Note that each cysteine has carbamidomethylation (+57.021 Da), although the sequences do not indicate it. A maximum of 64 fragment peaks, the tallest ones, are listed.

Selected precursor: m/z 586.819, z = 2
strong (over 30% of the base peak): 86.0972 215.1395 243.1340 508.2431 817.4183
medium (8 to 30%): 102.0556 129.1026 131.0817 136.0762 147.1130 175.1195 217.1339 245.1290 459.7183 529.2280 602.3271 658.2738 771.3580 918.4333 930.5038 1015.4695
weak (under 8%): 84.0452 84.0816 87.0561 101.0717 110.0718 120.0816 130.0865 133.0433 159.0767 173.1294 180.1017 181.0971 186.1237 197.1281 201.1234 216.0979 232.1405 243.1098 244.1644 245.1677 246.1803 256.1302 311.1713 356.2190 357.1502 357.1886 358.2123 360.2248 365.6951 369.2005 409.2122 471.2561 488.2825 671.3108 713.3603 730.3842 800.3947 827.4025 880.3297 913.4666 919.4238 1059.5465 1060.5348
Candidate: LELSQNQNVK
Probability correct: 99%
Alternatives: n/a
Molecular formula: C49H85N15O18
Calculated monoisotopic mass: 1171.6197 Da
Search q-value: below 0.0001
Species: Mus musculus
Measured neutral mass: 1171.623 Da
What each peak is: 86.0972 imm L/I; 215.1395 a2; 243.1340 b2; 817.4183 y7; 930.5038 y8; 602.3271 y5; 147.1130 y1; 129.1026 y1-H2O; 102.0556 imm E; 84.0816 imm K-NH3; 243.1098 int QN; 360.2248 y3; 730.3842 y6; 201.1234 int LS; 713.3603 y6-NH3; 84.0452 imm E-H2O; 216.0979 int SQ; 471.2561 y4-NH3; 130.0865 y1-NH3; 913.4666 y8-NH3; 800.3947 y7-NH3; 488.2825 y4; 173.1294 int LS-CO; 1059.5465 y9; 101.0717 imm Q; 409.2122 y7++; 246.1803 y2; 357.1502 int NQN; 356.2190 b3; 365.6951 y6++; 87.0561 imm N

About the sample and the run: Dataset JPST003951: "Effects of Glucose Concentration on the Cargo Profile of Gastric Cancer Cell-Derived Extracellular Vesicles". Organism of origin: Mus musculus. The digestion used trypsin. Measurements were performed with Q Exactive as the instrument.